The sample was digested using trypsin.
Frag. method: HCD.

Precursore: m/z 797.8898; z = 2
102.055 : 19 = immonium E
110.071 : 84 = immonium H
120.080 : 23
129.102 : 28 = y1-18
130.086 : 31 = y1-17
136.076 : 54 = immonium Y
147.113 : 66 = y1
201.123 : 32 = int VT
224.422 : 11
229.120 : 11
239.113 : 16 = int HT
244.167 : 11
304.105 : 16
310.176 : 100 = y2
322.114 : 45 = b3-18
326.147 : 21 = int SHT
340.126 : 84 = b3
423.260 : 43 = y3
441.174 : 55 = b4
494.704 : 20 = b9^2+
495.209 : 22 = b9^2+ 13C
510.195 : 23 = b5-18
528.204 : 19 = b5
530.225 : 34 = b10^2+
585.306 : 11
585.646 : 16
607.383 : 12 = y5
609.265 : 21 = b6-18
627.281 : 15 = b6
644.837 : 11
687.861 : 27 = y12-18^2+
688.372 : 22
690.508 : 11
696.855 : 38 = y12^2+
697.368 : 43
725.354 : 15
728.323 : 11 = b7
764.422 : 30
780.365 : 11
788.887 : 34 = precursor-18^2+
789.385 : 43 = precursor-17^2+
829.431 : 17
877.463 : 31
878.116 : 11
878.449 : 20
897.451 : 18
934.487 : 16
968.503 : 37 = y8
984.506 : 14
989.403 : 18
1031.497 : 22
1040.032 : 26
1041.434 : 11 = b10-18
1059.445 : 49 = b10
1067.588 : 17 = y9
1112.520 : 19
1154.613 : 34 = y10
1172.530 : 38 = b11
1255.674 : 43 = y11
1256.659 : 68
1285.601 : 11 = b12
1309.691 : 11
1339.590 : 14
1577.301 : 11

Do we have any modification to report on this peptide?
No, none to report.

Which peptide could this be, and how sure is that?
1. DSHTSVTMEALLYK - 99%

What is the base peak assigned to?
m/z 310.176 = y2; the last 2 residues (YK), charge 1+.

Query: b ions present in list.
b3, b4, b5, b6, b7, b9, b10, b11 and b12.

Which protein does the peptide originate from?
Active breakpoint cluster region-related protein (ABR, Q12979), residues 225 to 238.

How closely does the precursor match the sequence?
Against the calculated m/z of 797.8927, the error is -3.6 ppm.